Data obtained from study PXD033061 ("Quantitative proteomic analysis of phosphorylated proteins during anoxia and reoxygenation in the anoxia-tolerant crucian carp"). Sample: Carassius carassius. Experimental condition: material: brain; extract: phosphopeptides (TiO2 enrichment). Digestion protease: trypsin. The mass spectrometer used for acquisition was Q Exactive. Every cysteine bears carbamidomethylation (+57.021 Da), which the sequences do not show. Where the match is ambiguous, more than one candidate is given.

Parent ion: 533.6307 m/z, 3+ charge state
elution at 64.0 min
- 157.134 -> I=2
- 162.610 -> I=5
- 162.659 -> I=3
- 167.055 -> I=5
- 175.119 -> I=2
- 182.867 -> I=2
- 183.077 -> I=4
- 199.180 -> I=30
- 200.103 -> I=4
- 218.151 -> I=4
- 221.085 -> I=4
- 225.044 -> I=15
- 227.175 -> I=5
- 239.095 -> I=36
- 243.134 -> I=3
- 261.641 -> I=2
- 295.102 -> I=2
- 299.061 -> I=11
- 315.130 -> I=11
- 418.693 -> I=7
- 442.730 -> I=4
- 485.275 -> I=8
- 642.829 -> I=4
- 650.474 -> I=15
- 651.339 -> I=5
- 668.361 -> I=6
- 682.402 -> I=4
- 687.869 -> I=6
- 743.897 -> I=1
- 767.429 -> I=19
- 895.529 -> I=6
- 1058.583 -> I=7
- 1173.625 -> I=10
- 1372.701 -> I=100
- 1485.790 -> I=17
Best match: LIAQDYKVSYSLAK
Probability correct: 0.99
Next best: none
Modifications: none; Elemental formula: C74H119N17O22; Calculated mass: 1597.8716 Da; Error: -0.8 ppm; Share of listed intensity explained: 62%; Bonds covered: 9 of 13; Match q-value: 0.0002; Precursor neutral mass: 1597.870 Da; Residues whose order the peaks leave open: S9-L12, A13-K14
Assigned peaks:
a2 199.18
internal AQ 200.10
y2 218.15
b2 227.18
internal AQD 315.13
y11-NH3 2+ 642.83
y11 2+ 651.34
y6 668.36
y7 767.43
y8 895.53
y9 1058.58
y10 1173.63
y12 1372.70
y13 1485.79